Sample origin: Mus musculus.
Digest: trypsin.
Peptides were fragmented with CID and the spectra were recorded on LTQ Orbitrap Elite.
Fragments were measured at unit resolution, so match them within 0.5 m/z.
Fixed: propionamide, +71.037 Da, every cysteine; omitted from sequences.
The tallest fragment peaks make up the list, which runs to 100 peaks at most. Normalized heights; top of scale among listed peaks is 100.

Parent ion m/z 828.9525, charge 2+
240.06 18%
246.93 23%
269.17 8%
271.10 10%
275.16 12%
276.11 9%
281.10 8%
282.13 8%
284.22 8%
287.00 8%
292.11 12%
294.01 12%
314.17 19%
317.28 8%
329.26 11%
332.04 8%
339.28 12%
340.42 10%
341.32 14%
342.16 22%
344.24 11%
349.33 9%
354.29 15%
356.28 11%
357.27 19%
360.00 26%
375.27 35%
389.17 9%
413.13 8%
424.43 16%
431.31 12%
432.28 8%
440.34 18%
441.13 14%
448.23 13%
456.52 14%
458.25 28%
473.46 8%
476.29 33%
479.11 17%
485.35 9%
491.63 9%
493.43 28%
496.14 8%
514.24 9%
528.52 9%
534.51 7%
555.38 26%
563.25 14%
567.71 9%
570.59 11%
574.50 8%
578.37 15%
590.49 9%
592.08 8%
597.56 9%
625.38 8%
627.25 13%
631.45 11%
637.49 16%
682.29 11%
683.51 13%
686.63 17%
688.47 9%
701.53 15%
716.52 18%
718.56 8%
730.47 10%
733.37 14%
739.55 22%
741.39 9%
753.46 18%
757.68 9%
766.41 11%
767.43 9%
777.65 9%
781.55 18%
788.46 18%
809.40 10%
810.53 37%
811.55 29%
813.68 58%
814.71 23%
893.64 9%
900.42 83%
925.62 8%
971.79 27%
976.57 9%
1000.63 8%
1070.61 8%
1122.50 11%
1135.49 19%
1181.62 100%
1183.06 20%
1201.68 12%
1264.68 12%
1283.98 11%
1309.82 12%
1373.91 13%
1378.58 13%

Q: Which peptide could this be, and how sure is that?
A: FVQTPIASPQLQEAK - firm

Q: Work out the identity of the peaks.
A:
y6: 716.52
y7: 813.68
y8: 900.42
y11: 1181.62
b3: 375.27
b4: 476.29
b6: 686.63
b7: 757.68
y3-H2O: 329.26
b3-H2O: 357.27
b5-H2O: 555.38
b7-H2O: 739.55
a4: 448.23
b4-H2O or y4-NH3: 458.25
y7+i: 814.71

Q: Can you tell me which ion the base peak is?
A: The identity of the m/z 1181.62 peak is y11: the last 11 residues (PIASPQLQEAK), charge 1+.

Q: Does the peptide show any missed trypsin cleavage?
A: Zero missed sites.